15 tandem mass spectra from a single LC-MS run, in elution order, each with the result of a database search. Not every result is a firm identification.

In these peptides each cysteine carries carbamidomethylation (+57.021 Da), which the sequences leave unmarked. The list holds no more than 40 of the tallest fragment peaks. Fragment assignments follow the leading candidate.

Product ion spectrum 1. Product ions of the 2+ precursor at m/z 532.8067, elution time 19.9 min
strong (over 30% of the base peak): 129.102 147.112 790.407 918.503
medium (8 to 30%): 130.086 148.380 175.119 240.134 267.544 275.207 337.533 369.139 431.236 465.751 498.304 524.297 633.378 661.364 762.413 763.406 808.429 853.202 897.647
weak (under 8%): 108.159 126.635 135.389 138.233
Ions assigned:
* 147.112 = y1
* 275.207 = y2
* 498.304 = b4
* 661.364 = b5
* 790.407 = b6
* 918.503 = b7
* 129.102 = y1-H2O
* 130.086 = y1-NH3
* 762.413 = a6
* 524.297 = prec-NH3++
Peptide: RLVEYEKK
Estimated probability: 98%
Error: -3.5 ppm; From protein: Alpha-glycosyltransferase-like protein Glycosyltransferase family 4 (Fjoh_0338, A5FN53); Residues: 163-170

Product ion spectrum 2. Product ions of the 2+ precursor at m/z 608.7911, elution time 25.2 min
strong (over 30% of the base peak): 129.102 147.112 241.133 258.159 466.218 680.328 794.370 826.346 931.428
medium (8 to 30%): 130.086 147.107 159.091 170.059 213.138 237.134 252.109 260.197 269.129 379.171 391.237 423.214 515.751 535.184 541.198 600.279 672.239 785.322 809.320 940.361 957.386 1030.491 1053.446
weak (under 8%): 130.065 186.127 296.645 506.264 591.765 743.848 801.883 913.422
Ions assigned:
* 147.112 = y1
* 260.197 = y2
* 391.237 = y3
* 506.264 = y4
* 680.328 = y6
* 794.370 = y7
* 931.428 = y8
* 466.218 = y8++
* 1030.491 = y9
* 515.751 = y9++
* 423.214 = b3
* 826.346 = b7
* 957.386 = b8
* 129.102 = y1-H2O
* 130.086 = y1-NH3
* 913.422 = y8-H2O
* 809.320 = b7-NH3
* 940.361 = b8-NH3
* 1053.446 = b9-NH3
* 258.159 = a2
* 600.279 = prec-NH3++
* 237.134 = internal VH
* 252.109 = internal HN
* 159.091 = immonium W
Peptide: WVHNSSDMIK
Estimated probability: 99%
Error: -2.5 ppm; From protein: Cytochrome c, class I (Fjoh_1634, A5FJF1); Residues: 94-103

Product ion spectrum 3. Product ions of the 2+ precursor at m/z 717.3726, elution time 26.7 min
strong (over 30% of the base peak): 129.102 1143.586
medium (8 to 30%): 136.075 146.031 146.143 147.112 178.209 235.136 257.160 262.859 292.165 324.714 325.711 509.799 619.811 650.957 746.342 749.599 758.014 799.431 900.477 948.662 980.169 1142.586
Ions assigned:
* 147.112 = y1
* 799.431 = y6
* 900.477 = y7
* 1142.586 = y9
* 292.165 = b2
* 129.102 = y1-H2O
* 257.160 = y2-H2O
* 136.075 = immonium Y
Peptide: YKNQTYIFTQK
Estimated probability: 90%
Error: -3.1 ppm; From protein: Response regulator receiver protein (Fjoh_3526, A5FE22); Residues: 216-226

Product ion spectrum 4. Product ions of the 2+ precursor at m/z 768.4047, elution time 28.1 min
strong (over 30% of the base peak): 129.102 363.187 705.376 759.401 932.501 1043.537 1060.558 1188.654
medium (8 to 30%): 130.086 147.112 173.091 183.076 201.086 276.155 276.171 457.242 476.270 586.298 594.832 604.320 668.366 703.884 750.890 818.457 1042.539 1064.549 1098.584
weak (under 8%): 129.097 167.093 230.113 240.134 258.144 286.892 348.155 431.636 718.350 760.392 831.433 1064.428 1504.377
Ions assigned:
* 147.112 = y1
* 276.155 = y2
* 363.187 = y3
* 476.270 = y4
* 705.376 = y6
* 818.457 = y7
* 1188.654 = y10
* 594.832 = y10++
* 668.366 = y11++
* 703.884 = y12++
* 201.086 = b2
* 348.155 = b3
* 718.350 = b6
* 831.433 = b7
* 129.102 = y1-H2O
* 130.086 = y1-NH3
* 258.144 = y2-H2O
* 1043.537 = y9-NH3
* 183.076 = b2-H2O
* 586.298 = b5-H2O
* 1042.539 = b9-H2O
* 173.091 = a2
* 759.401 = prec-H2O++
* 230.113 = internal TQ
* 276.171 = internal FK
* 457.242 = internal QNLT
Peptide: EAFKQNLTQISEK
Estimated probability: 99%
Error: -2.8 ppm; From protein: Tetratricopeptide repeat protein (Fjoh_1276, A5FKG7); Residues: 60-72

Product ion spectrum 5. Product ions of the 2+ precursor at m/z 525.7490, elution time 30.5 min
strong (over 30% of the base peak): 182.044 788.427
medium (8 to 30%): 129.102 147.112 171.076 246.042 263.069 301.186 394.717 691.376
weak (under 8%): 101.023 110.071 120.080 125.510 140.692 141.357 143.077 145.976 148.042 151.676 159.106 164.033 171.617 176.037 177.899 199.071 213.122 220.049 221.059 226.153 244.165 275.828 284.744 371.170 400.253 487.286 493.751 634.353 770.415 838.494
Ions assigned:
* 147.112 = y1
* 244.165 = y2
* 301.186 = y3
* 400.253 = y4
* 487.286 = y5
* 634.353 = y6
* 691.376 = y7
* 788.427 = y8
* 394.717 = y8++
* 263.069 = b2
* 129.102 = y1-H2O
* 226.153 = y2-H2O
* 770.415 = y8-H2O
* 199.071 = b2-CH4SO
* 493.751 = prec-CH4SO++
* 120.080 = immonium F
Peptide: DM[+15.9949]PGFSVGPK
Estimated probability: 99%
Error: -1.6 ppm; From protein: Cyclohex-1-ene-1-carbonyl-CoA dehydrogenase (Fjoh_0455, A5FMS2); Residues: 189-198

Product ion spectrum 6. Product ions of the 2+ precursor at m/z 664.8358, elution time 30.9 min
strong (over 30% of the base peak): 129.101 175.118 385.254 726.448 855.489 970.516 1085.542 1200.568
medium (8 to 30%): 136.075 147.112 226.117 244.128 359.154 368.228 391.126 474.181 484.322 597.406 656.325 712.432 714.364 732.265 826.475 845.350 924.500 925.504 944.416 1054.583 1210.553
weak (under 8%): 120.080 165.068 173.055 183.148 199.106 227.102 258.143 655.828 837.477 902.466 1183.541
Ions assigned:
* 175.118 = y1
* 385.254 = y3
* 484.322 = y4
* 597.406 = y5
* 726.448 = y6
* 855.489 = y7
* 970.516 = y8
* 1085.542 = y9
* 1200.568 = y10
* 244.128 = b2
* 359.154 = b3
* 474.181 = b4
* 732.265 = b6
* 845.350 = b7
* 944.416 = b8
* 368.228 = y3-NH3
* 837.477 = y7-H2O
* 1183.541 = y10-NH3
* 226.117 = b2-H2O
* 227.102 = b2-NH3
* 655.828 = prec-H2O++
* 656.325 = prec-NH3++
Peptide: KDDDEEIVPLR
Estimated probability: 99%
Error: -3.7 ppm; From protein: Hypothetical lipoprotein (Fjoh_0050, A5FNX9); Residues: 23-33
Likely also present: M[+15.9949]QDINPNLIQK/2 at m/z 665.34, with y1 147.112, b3 391.126, y6 712.432, y7 826.475, y9 1054.583

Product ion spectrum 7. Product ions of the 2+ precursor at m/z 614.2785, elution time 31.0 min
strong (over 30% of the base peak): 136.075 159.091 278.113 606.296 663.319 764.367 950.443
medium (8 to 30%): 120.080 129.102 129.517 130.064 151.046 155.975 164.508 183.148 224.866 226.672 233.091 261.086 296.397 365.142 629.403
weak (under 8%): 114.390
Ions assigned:
* 606.296 = y5
* 663.319 = y6
* 764.367 = y7
* 950.443 = y8
* 278.113 = b2
* 261.086 = b2-NH3
* 136.075 = immonium Y
* 159.091 = immonium W
Peptide: YNWTGPNGYR
Estimated probability: 90%
Error: -3.6 ppm; From protein: PKD domain containing protein (Fjoh_4750, A5FAL4); Residues: 925-934

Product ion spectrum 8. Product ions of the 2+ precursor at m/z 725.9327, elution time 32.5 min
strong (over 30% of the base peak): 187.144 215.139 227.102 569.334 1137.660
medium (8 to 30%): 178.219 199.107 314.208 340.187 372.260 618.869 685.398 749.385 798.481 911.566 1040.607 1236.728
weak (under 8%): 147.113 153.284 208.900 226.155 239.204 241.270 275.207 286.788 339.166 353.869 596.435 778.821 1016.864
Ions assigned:
* 147.113 = y1
* 275.207 = y2
* 372.260 = y3
* 685.398 = y6
* 798.481 = y7
* 911.566 = y8
* 1040.607 = y9
* 1137.660 = y10
* 569.334 = y10++
* 1236.728 = y11
* 618.869 = y11++
* 215.139 = b2
* 314.208 = b3
* 187.144 = a2
* 199.107 = internal PE-CO
* 226.155 = internal PK
* 227.102 = internal PE
* 340.187 = internal PEI
Peptide: TIVPEIINQAPKK
Estimated probability: 99%
Error: -3.2 ppm; From protein: Outer membrane protein beta-barrel domain-containing protein (Fjoh_2498, A5FGZ4); Residues: 262-274

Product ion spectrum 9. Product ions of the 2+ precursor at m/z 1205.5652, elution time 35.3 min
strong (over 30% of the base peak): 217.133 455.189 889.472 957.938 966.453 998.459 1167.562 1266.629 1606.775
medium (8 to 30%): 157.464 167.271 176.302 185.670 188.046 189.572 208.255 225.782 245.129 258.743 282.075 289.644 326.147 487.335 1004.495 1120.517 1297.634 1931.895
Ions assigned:
* 487.335 = y4
* 889.472 = y8
* 1004.495 = y9
* 1167.562 = y10
* 1266.629 = y11
* 998.459 = y17++
* 1120.517 = y19++
* 1606.775 = y14-CH4SO
* 1931.895 = y17-CH4SO
* 966.453 = y17-CH4SO++
* 217.133 = internal PF-CO
* 245.129 = internal PF
* 326.147 = internal PNN
* 455.189 = internal PNNE
Peptide: AVPFPNNEQM[+15.9949]VYDTGEDLKAR
Estimated probability: 90%
Error: -4.7 ppm; From protein: Hypothetical lipoprotein (Fjoh_2151, A5FHZ5); Residues: 363-383

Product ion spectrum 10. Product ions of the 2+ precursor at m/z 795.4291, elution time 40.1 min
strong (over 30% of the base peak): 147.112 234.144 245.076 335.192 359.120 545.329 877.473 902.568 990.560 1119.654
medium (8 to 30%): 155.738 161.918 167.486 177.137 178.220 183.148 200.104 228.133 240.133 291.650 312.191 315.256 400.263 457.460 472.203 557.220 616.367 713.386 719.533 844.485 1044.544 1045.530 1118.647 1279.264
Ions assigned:
* 147.112 = y1
* 234.144 = y2
* 335.192 = y3
* 545.329 = y5
* 616.367 = y6
* 877.473 = y8
* 990.560 = y9
* 1118.647 = y10
* 245.076 = b2
* 359.120 = b3
* 472.203 = b4
* 713.386 = b6
* 1045.530 = b9
* 228.133 = internal NL
* 312.191 = internal PLT
* 1119.654 = y10 isotope
Peptide: DENLKINFAPLTSK
Estimated probability: 99%
Error: -1.5 ppm; From protein: DUF3078 domain-containing protein (Fjoh_1173, A5FKR4); Residues: 182-195

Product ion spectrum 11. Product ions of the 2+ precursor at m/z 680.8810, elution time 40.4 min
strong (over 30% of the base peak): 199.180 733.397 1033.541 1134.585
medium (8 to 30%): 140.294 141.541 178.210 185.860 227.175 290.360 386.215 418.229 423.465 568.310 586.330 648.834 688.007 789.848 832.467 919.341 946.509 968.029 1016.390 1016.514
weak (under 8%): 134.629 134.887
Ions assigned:
* 386.215 = y3
* 586.330 = y5
* 733.397 = y6
* 832.467 = y7
* 946.509 = y8
* 1033.541 = y9
* 1134.585 = y10
* 227.175 = b2
* 1016.514 = y9-NH3
* 199.180 = a2
Peptide: IITSNVFSLNPR
Estimated probability: 99%
Error: -2.6 ppm; From protein: WavE lipopolysaccharide synthesis (Fjoh_0346, A5FN41); Residues: 139-150

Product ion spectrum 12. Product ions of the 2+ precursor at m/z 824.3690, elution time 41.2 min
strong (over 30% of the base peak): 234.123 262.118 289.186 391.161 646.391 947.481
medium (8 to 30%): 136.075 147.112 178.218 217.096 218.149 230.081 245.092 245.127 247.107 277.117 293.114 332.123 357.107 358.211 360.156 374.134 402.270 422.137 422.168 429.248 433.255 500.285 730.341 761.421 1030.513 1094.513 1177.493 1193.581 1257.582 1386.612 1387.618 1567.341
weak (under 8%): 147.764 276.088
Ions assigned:
* 147.112 = y1
* 218.149 = y2
* 289.186 = y3
* 402.270 = y4
* 646.391 = y6
* 761.421 = y7
* 947.481 = y9
* 1094.513 = y10
* 1257.582 = y11
* 1386.612 = y12
* 262.118 = b2
* 391.161 = b3
* 1030.513 = y10-CH4SO
* 1193.581 = y11-CH4SO
* 245.092 = b2-NH3
* 374.134 = b3-NH3
* 234.123 = a2
* 245.127 = internal PF
* 277.117 = internal FE
* 293.114 = internal EY
* 358.211 = internal PFL
* 360.156 = internal DPF
* 429.248 = internal PFLA
* 500.285 = internal PFLAA
* 136.075 = immonium Y
* 1387.618 = y12 isotope
Peptide: NFEYM[+15.9949]GEDPFLAAK
Estimated probability: 99%
Error: -3.2 ppm; From protein: Candidate beta-glycosidase Glycoside hydrolase family 3 (Fjoh_3389, A5FEH0); Residues: 155-168

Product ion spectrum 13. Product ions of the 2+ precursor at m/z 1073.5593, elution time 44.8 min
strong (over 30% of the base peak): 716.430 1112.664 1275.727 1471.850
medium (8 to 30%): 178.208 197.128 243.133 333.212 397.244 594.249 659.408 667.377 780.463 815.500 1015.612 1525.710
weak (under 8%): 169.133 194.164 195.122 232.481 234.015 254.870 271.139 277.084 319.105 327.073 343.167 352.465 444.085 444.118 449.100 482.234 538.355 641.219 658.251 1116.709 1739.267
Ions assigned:
* 333.212 = y3
* 659.408 = y7
* 716.430 = y8
* 815.500 = y9
* 1015.612 = y11
* 1112.664 = y12
* 1275.727 = y13
* 1471.850 = y15
* 482.234 = b5-CH4SO
* 658.251 = b6-NH3
* 169.133 = internal PV-CO
* 197.128 = internal PV
* 271.139 = internal VGGG
* 277.084 = internal M[+15.9949]E
* 319.105 = internal GNM[+15.9949]
* 397.244 = internal PSLV
Peptide: LNGNM[+15.9949]EPVYPSLVGGGVLSVK
Estimated probability: 90%
Error: -4.6 ppm; From protein: AsmA family protein (Fjoh_1548, A5FJN3); Residues: 786-806

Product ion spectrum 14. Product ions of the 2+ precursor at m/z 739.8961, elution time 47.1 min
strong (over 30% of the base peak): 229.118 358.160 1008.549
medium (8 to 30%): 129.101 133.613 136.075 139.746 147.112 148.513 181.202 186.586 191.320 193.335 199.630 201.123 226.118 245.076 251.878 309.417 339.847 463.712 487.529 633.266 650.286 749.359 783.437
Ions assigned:
* 147.112 = y1
* 783.437 = y6
* 1008.549 = y8
* 229.118 = b2
* 358.160 = b3
* 129.101 = y1-H2O
* 201.123 = a2
* 226.118 = internal PQ
* 245.076 = internal DE
* 749.359 = internal PQFYNV
* 136.075 = immonium Y
Peptide: IDELPQFYNVLK
Estimated probability: 90%
Error: -2.7 ppm; From protein: Sugar phosphotransferase (Fjoh_0290, A5FN96); Residues: 364-375

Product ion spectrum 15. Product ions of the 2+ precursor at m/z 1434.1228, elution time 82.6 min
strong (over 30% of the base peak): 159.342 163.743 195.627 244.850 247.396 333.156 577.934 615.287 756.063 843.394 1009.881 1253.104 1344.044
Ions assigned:
* 615.287 = y4
* 843.394 = y6
* 333.156 = b3
Peptide: NAFVGNNIMYSFTTEM[+15.9949]GMEVYYNR
Estimated probability: 30%
Other contenders: NAFVGNNIM[+15.9949]YSFTTEMGMEVYYNR, probability 25%; NAFVGNNIMYSFTTEMGM[+15.9949]EVYYNR, probability 5%
Positional isomers that this scan does not fully resolve.

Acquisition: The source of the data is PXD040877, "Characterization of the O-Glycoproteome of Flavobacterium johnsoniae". The analysed material came from Flavobacterium johnsoniae UW101. The enzyme used for digestion was trypsin. Run on Orbitrap Fusion Lumos.